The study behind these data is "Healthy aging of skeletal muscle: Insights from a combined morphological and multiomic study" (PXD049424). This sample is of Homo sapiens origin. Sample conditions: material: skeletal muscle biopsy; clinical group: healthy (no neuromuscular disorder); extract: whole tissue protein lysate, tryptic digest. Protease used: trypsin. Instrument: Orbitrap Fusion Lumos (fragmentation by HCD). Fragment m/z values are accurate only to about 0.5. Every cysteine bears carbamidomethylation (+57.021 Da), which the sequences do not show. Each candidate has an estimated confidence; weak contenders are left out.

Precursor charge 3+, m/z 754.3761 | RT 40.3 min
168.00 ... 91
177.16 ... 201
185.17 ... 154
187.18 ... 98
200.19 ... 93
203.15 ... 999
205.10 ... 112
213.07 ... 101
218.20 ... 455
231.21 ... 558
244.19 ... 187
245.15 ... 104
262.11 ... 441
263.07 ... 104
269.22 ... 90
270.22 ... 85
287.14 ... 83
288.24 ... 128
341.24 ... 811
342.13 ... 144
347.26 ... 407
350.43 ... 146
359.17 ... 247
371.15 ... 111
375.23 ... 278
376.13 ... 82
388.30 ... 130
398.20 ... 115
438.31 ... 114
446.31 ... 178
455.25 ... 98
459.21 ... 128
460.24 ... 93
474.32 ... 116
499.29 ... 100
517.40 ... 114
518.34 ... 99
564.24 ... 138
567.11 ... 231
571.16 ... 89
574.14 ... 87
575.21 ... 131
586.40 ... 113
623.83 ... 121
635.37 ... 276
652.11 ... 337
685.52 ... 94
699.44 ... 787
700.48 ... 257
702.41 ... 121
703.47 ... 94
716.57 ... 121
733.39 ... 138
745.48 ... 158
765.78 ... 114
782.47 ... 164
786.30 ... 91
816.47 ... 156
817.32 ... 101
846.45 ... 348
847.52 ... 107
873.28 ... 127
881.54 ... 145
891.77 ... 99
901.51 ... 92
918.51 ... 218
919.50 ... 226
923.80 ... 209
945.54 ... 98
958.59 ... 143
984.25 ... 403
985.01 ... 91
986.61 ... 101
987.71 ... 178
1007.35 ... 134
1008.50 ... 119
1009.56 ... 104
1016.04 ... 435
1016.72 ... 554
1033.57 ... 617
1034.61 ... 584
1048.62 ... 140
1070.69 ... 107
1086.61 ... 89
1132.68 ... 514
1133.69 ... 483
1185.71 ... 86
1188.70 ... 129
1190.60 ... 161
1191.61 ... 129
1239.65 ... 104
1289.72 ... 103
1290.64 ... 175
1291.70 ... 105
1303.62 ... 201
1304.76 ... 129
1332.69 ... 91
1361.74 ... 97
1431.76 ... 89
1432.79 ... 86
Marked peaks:
244.19	y2 +PK
341.24	y3 +P
455.25	y4 +N
699.44	y6 +PM[Oxidation]
350.43	y6++
846.45	y7 +F
945.54	y8 +V
1303.62	y11 +DDQ
652.11	y11++
1431.76	y12 +K
716.57	y12++
816.47	y14++ +TV
873.28	y15++ +L
923.80	y16++ +T
987.71	y18++ +GA
1016.04	y19++ +G
231.21	b2 +TE
288.24	b3 +G
958.59	b10
438.31	y4-NH3
213.07	b2-H2O
398.20	b5-H2O
499.29	b6-H2O
203.15	a2
1188.70	b12 or y10
700.48	y6 iso1
847.52	y7 iso1
1304.76	y11 iso1
1432.79	y12 iso1
Match: TEGGATLTVKDDQVFPM[Oxidation]NPPK
Estimated probability: 98%
Mods: oxidation on M17
Elemental formula: C98H157N25O34S
Calculated monoisotopic mass: 2260.1045 Da
Error: +0.8 ppm
Intensity explained: 37%
Cleavages seen: 13 of 20
From protein: Myosin-2 (MYH2, Q9UKX2)